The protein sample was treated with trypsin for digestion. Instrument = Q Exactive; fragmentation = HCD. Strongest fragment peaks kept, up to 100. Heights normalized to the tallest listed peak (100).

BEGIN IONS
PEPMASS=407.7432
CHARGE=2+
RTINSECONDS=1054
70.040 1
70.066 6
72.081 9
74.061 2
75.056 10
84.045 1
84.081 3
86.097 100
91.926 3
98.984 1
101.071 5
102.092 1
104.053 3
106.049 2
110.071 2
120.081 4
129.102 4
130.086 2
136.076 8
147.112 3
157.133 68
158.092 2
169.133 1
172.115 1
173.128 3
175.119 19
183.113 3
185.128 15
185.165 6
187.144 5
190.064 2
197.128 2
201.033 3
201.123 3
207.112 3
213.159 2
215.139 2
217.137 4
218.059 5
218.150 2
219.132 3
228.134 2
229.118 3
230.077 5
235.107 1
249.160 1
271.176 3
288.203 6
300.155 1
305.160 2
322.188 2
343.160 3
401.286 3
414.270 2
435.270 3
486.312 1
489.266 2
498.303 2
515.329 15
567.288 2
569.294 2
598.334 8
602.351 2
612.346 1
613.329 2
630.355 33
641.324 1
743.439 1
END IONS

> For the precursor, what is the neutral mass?
Using (m/z − 1.00728) × 2, the mass is 813.472 Da.

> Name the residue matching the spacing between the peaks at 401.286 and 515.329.
The difference is 114.043, which corresponds to asparagine (N), residue mass 114.043.

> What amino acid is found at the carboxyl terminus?
Residue: arginine (R).

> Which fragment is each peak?
L/I immonium (86.097), a2 (157.133), y1-NH3 (158.092), y1 (175.119), b2 (185.128), LD-CO internal (201.123), NI internal (228.134), LD internal (229.118), DN internal (230.077), y2-NH3 (271.176), y2 (288.203), b3 (300.155), LDN internal (343.160), y3 (401.286), y4-NH3 (498.303), y4 (515.329), y5-H2O (612.346), y5-NH3 (613.329), y5 (630.355), y6 (743.439)

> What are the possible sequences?
  ALDNIIR | secure

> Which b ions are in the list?
b2 and b3.